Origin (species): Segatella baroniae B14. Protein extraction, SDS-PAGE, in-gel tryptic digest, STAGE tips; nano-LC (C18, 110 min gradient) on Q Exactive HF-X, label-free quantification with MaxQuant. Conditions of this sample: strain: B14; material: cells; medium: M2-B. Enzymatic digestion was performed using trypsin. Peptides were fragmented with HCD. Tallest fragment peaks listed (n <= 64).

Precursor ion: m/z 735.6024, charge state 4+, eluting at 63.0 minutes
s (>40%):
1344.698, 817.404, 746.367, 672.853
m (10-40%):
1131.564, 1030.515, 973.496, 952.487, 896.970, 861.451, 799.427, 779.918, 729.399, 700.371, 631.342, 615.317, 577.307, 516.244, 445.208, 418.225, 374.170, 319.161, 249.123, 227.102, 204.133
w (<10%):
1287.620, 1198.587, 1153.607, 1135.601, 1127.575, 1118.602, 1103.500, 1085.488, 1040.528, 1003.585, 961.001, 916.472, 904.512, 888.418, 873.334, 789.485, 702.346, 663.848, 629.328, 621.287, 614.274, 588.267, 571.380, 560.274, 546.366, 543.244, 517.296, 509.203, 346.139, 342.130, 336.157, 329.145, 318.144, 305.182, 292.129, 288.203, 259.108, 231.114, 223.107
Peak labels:
305.182: y3
546.366: y5
789.485: y7
904.512: y8
1003.585: y9
1118.602: y10
1344.698: y12
672.853: y12 2+
729.399: y13 2+
779.918: y14 2+
861.451: y15 2+
896.970: y16 2+
961.001: y17 2+
615.317: y11-H2O 2+
663.848: y12-H2O 2+
952.487: y17-NH3 2+
1198.587: y21-NH3 2+
259.108: b2-H2O
346.139: b3-H2O
509.203: b4-H2O
873.334: b7-H2O
249.123: a2
336.157: a3
342.130: internal PED
What it could be:
1. EFSYSNYQQAYTLPEDVDKDKISAK (99%)
Modifications: none
Chemical formula: C131H195N31O46
Calculated mass: 2938.3872 Da
Mass error: -2.3 ppm
Explained intensity: 39%
Bond coverage: 12 of 24
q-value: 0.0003
From protein: Small heat shock protein (hsp20, D8DTJ5)
Location: 93-117
Probable co-eluting peptide: LAPEFAAVSGETGGVANNVVDGK, charge 3, m/z 734.70; its peaks: y2 204.133, y3 319.161, y5 517.296, b6 629.328, y6 631.342, b14 1287.620